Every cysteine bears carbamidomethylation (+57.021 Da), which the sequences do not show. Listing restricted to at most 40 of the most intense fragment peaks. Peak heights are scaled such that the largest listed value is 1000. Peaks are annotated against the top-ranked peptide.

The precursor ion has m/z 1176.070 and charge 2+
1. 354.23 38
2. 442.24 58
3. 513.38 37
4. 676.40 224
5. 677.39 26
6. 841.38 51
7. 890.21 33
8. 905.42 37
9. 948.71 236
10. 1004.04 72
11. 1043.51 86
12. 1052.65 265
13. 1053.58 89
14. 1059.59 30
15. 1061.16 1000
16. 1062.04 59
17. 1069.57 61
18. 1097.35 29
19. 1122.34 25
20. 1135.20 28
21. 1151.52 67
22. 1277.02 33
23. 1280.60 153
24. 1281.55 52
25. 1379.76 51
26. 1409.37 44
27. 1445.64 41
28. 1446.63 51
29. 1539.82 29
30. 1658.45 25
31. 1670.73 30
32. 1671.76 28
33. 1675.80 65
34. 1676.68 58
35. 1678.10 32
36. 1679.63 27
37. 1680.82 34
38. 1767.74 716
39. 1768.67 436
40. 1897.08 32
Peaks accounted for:
442.24 y4
513.38 y5 +A
676.40 y6 +Y
905.42 y8 +ND
1052.65 y9 +F
1151.52 y10 +V
1280.60 y11 +E
1379.76 y12 +V
1539.82 y13 +C
1670.73 y14 +M
1767.74 y15 +P
948.71 y16(2+) +K
1061.16 y18(2+) +PQ
1446.63 b12
1675.80 b14 +ND
1043.51 a9
677.39 y6 13C
1671.76 y14 13C
1676.68 b14 13C
1768.67 y15 13C
Top hit: MVPQKPMCVEVFNDYAPLGR
Match probability: 0.99
Lower-ranked matches: none
Elemental formula: C104H163N27O29S3
Calculated monoisotopic mass: 2350.1272 Da
Share of listed intensity explained: 81%
Bond coverage: 13 of 19
Order taken from the database: M1-V2, P3-Q4, N13-D14, P17-R20

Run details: Sample: Trypanosoma cruzi Dm28c. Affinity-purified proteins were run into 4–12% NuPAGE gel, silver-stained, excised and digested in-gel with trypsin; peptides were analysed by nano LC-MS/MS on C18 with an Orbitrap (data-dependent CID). Recorded for this sample: strain: Dm28c; treatment: pull-down bait TcSub2. Protein cleavage by trypsin. The measurements were made on LTQ Orbitrap XL ETD. Low-resolution MS/MS; allow 0.5 m/z on fragment masses.